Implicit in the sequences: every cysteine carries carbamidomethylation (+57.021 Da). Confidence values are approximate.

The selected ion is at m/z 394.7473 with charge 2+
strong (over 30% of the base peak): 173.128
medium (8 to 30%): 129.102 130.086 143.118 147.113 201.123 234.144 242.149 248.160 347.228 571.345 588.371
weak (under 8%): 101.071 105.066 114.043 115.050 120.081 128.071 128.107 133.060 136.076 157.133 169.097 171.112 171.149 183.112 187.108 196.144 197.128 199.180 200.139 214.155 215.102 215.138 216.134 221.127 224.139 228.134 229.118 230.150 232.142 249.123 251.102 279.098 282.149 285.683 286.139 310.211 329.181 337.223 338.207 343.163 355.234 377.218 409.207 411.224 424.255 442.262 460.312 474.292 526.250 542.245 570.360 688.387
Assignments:
y1 147.113
y2 234.144
y3 347.228
y4 460.312
y5 588.371
b2 201.123
b3 329.181
b4 442.262
y1-H2O 129.102
y1-NH3 130.086
y2-H2O 216.134
y5-H2O 570.360
y5-NH3 571.345
y5-H2O++ 285.683
b2-H2O 183.112
b4-H2O 424.255
a2 173.128
internal-IQ-CO 214.155
internal-IQ 242.149
internal-IQI 355.234
imm(Q) 101.071
Peptide call: SIQIISK
Match confidence: 99%
Modifications: none
Precursor mass error: -0.4 ppm
Share of listed intensity explained: 73%
Bond coverage: 5 of 6
Residues whose order the peaks leave open: S1-I2

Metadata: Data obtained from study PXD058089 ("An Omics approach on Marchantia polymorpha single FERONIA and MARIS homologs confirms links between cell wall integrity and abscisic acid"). Taxon: Marchantia polymorpha. The sample: run type: fraction series; material: thallus with rhizoids; pooled conditions: Tak-1, Tak-2, Mpfer-1, Mpmri-1; extract: strong cation exchange fractionation; fraction: SCX fraction 5. Digestion of the proteins employed trypsin. Fragmentation: HCD; instrument: Q Exactive Plus.